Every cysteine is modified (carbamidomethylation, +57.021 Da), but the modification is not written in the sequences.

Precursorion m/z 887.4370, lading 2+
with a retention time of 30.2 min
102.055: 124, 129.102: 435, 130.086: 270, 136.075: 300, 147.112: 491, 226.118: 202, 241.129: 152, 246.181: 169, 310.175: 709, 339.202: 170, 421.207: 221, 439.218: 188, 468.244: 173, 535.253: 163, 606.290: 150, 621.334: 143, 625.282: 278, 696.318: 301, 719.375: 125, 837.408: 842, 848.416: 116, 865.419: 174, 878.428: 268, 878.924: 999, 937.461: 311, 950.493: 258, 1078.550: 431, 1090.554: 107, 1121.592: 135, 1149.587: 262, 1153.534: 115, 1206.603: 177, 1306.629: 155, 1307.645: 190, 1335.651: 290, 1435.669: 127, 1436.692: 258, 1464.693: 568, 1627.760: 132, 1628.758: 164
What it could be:
1. TRYTVTDLQAGEEYK (confidence 0.99)
Calculated monoisotopic mass: 1772.8581 Da
Precursor mass error: +0.8 ppm
Explained intensity: 81%
Cleavages seen: 9 of 14
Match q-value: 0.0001
From protein: Titin (TTN, Q8WZ42)
Residues: 29238-29252
Order not shown by the fragments: T1-V5, T6-D7
Fragment matches: imm(E) (102.055) | y1-H2O (129.102) | y1-NH3 (130.086) | imm(Y) (136.075) | y1 (147.112) | b2-NH3 (241.129) | y2 (310.175) | y3-H2O (421.207) | y3 (439.218) | b5 (621.334) | y5 (625.282) | y6 (696.318) | b7 (837.408) | precursor-H2O 2+ (878.428) | precursor-NH3 2+ (878.924) | y8 (937.461) | b8 (950.493) | b9 (1078.550) | a10 (1121.592) | b10 (1149.587) | y10 (1153.534) | b11 (1206.603) | b12 (1335.651) | a13 (1436.692) | b13 (1464.693) | b14 (1627.760) | b14 isotope (1628.758)

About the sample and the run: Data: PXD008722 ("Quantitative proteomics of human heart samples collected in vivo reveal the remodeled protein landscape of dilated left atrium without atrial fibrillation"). The sample material stems from Homo sapiens. The sample: material: right atrium biopsy; clinical group: mitral valve regurgitation; fraction: 12. Proteolytic enzyme: trypsin. Recorded with HCD fragmentation (instrument: Q Exactive).